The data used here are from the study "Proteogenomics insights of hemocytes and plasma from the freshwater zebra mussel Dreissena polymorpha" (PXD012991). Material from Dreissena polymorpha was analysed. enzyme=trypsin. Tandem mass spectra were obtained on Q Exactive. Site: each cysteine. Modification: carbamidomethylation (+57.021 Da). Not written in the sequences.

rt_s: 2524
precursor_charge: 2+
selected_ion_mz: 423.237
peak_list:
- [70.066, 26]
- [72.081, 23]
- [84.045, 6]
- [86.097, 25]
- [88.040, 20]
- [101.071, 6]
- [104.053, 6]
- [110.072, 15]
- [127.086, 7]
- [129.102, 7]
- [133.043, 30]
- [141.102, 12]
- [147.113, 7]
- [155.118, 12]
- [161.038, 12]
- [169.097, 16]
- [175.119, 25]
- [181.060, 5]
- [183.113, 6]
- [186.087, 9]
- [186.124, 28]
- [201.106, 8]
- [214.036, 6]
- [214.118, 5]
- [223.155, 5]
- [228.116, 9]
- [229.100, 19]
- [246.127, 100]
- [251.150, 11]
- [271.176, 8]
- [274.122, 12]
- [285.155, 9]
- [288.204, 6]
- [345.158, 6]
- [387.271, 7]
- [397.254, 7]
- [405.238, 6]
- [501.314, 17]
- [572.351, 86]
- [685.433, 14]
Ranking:
#1 CLANVLR [high]
PTMs: only the fixed ones
Molecular formula: C35H64N12O10S
Theoretical neutral mass: 844.4589 Da
Explained intensity: 64%
Bonds covered: 6 of 6
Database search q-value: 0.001
From protein: Secreted protein (DPMN_145269, A0A9D4J0V7)
Termini: one end was not made by the enzyme
Residues whose order the peaks leave open: none
Ions assigned:
imm V	72.081
imm L/I	86.097
a1	133.043
y1	175.119
int AN	186.087
int NV-CO	186.124
int NV	214.118
a2	246.127
y2-NH3	271.176
b2	274.122
int ANV	285.155
y2	288.204
b3	345.158
y3	387.271
y4	501.314
y5	572.351
y6	685.433